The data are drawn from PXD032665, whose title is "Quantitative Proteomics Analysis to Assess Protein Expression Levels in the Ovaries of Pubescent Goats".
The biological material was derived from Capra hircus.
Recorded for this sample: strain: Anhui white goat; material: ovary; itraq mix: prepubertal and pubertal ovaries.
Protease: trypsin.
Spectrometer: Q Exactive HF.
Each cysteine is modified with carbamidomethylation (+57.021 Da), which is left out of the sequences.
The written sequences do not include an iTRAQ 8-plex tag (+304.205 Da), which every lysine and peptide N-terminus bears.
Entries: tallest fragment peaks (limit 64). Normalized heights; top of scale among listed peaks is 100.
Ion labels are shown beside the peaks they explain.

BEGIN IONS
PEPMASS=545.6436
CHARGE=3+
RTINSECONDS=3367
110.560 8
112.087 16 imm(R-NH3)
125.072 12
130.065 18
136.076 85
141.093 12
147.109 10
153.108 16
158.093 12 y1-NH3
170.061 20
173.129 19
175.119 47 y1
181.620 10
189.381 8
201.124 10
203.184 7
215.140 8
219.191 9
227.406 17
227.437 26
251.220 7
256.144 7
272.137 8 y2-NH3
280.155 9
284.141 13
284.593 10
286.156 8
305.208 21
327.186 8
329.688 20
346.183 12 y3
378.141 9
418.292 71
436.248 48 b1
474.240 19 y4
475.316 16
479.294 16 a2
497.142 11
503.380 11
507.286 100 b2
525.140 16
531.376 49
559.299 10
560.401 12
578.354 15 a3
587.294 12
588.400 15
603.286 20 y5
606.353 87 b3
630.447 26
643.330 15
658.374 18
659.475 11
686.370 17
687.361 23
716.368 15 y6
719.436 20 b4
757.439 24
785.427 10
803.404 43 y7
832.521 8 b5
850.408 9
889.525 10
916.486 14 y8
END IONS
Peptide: MAVILSLEQGNR [0.99]
Mods: only the fixed ones
Chemical formula: C63[13C]7H123N20[15N]O21S
Backbone bonds with an ion: 10 of 11
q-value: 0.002
Protein's organism: Capra hircus
Observed mass: 1633.909 Da